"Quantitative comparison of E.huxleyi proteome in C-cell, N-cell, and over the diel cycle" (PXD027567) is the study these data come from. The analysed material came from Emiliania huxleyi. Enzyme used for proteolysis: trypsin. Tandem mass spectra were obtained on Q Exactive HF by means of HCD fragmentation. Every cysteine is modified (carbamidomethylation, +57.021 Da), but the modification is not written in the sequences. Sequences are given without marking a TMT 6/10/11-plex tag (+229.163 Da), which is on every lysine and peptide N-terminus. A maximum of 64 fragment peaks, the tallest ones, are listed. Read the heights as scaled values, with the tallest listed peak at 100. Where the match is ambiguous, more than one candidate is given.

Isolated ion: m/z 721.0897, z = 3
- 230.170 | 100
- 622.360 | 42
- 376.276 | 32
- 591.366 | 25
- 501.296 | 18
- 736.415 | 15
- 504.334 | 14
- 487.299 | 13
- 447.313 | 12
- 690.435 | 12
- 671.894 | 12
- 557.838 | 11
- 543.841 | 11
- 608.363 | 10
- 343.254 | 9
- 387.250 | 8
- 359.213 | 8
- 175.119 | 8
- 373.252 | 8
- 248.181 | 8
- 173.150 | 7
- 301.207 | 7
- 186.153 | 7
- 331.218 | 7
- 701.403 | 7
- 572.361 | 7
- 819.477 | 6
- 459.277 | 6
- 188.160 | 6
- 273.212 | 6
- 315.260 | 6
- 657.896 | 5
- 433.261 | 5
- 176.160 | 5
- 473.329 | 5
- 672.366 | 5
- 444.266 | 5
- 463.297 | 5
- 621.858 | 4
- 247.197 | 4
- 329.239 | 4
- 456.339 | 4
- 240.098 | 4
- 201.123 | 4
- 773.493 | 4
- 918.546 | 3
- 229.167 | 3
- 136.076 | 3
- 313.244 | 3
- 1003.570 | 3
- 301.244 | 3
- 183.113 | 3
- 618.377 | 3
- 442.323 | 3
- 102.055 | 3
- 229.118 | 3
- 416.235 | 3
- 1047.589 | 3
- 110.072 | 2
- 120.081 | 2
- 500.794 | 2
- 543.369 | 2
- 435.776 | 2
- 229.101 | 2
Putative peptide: EGKPMIEVEVSGAK - 99%
PTMs: only the fixed ones; Theoretical neutral mass: 2160.2433 Da; Mass error: +1.8 ppm; Explained intensity: 62%; Neutral mass: 2160.247 Da
Annotation:
- 230.170 | 100 (intact tag)
- 622.360 | 42 (b7^2+)
- 376.276 | 32 (y1)
- 591.366 | 25 (y4)
- 501.296 | 18 (b5^2+)
- 736.415 | 15 (b9^2+)
- 504.334 | 14 (y3)
- 487.299 | 13 (?)
- 447.313 | 12 (y2)
- 690.435 | 12 (y5)
- 671.894 | 12 (b8^2+)
- 557.838 | 11 (b6^2+)
- 543.841 | 11 (?)
- 608.363 | 10 (?)
- 343.254 | 9 (?)
- 387.250 | 8 (b3^2+)
- 359.213 | 8 (b1)
- 175.119 | 8 (?)
- 373.252 | 8 (?)
- 248.181 | 8 (?)
- 173.150 | 7 (?)
- 301.207 | 7 (?)
- 186.153 | 7 (?)
- 331.218 | 7 (a1)
- 701.403 | 7 (?)
- 572.361 | 7 (?)
- 819.477 | 6 (y6)
- 459.277 | 6 (?)
- 188.160 | 6 (?)
- 273.212 | 6 (?)
- 315.260 | 6 (?)
- 657.896 | 5 (?)
- 433.261 | 5 (?)
- 176.160 | 5 (?)
- 473.329 | 5 (?)
- 672.366 | 5 (?)
- 444.266 | 5 (?)
- 463.297 | 5 (?)
- 621.858 | 4 (?)
- 247.197 | 4 (?)
- 329.239 | 4 (?)
- 456.339 | 4 (?)
- 240.098 | 4 (?)
- 201.123 | 4 (int(EV-CO))
- 773.493 | 4 (b3)
- 918.546 | 3 (y7)
- 229.167 | 3 (?)
- 136.076 | 3 (?)
- 313.244 | 3 (?)
- 1003.570 | 3 (?)
- 301.244 | 3 (?)
- 183.113 | 3 (?)
- 618.377 | 3 (?)
- 442.323 | 3 (?)
- 102.055 | 3 (E immonium)
- 229.118 | 3 (int(EV))
- 416.235 | 3 (b2)
- 1047.589 | 3 (y8)
- 110.072 | 2 (?)
- 120.081 | 2 (?)
- 500.794 | 2 (?)
- 543.369 | 2 (?)
- 435.776 | 2 (b4^2+)
- 229.101 | 2 (int(PM))